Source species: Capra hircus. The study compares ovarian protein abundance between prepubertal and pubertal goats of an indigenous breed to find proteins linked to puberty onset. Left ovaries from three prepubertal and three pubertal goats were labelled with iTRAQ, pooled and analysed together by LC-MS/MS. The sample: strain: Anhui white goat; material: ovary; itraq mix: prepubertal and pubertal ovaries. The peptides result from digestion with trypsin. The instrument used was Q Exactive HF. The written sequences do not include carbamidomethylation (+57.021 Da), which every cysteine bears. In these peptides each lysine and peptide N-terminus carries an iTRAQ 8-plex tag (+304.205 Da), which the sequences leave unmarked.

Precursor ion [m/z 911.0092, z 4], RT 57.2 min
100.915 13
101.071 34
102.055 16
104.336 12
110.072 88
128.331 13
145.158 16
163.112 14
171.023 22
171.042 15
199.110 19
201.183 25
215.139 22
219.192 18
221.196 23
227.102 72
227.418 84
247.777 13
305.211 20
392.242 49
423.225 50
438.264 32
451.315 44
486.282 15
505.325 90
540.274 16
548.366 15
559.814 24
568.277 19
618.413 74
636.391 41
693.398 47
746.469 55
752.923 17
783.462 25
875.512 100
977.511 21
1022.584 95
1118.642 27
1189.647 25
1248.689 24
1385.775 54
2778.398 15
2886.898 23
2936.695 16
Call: SIIQEFPEITILTTEVHPVAPTHFGQK
Reliability: 99%
Lower-ranked matches: -
Modified residues: only the fixed ones; Elemental formula: C154[13C]14H266N40[15N]2O47; Calculated monoisotopic mass: 3640.0126 Da; Mass error: -1.3 ppm; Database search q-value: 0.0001; Protein: Uracil phosphoribosyltransferase homolog (UPRT, A0A452EWX8); Location: 275-301; Taxon: Capra hircus; Neutral mass: 3640.008 Da
Marked peaks:
immonium Q: 101.071
immonium E: 102.055
immonium H: 110.072
int(IT): 215.139
int(PE): 227.102
tag ion: 305.211
b1: 392.242
y1: 451.315
b2: 505.325
y7++: 559.814
b3: 618.413
y3: 636.391
y10++: 693.398
b4: 746.469
y11-H2O++: 752.923
y4: 783.462
b5: 875.512
b6: 1022.584
y7: 1118.642
y8: 1189.647
b8: 1248.689
y10: 1385.775